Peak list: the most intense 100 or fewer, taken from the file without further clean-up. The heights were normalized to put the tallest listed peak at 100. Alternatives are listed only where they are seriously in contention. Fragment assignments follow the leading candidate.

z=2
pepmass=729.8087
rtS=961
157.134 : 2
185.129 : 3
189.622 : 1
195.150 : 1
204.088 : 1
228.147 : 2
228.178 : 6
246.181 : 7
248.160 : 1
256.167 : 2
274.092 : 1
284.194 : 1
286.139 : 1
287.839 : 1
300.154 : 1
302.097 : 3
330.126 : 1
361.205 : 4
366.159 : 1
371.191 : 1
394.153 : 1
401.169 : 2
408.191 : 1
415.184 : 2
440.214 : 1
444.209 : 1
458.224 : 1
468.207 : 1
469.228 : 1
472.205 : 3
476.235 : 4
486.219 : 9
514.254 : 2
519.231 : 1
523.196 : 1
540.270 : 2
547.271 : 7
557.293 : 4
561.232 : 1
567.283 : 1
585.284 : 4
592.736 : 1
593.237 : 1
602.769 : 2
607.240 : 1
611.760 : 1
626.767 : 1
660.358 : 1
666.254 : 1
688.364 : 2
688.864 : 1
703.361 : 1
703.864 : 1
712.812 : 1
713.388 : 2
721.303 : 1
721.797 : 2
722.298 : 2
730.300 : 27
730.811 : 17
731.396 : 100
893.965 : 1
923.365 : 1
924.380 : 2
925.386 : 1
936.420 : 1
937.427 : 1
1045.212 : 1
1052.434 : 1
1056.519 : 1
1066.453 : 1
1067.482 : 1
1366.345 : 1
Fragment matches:
| m/z | ion |
|---|---|
| 248.160 | y2 |
| 366.159 | a3 |
| 394.153 | b3 |
| 408.191 | y3 |
| 523.196 | b4 |
| 923.365 | b7 |
| 936.420 | y7 |
| 937.427 | y7 13C |
Best match: C[Pyro-carbamidomethyl]LHEERDQC[Carbamidomethyl]TK
Reliability: toss-up, 40%
Also possible: none

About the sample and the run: Organism of origin: Equus caballus. Sample details: material: spermatozoa (semen pellet). Protease for the digest: trypsin. Fragment spectra were generated by HCD and measured on Q Exactive HF.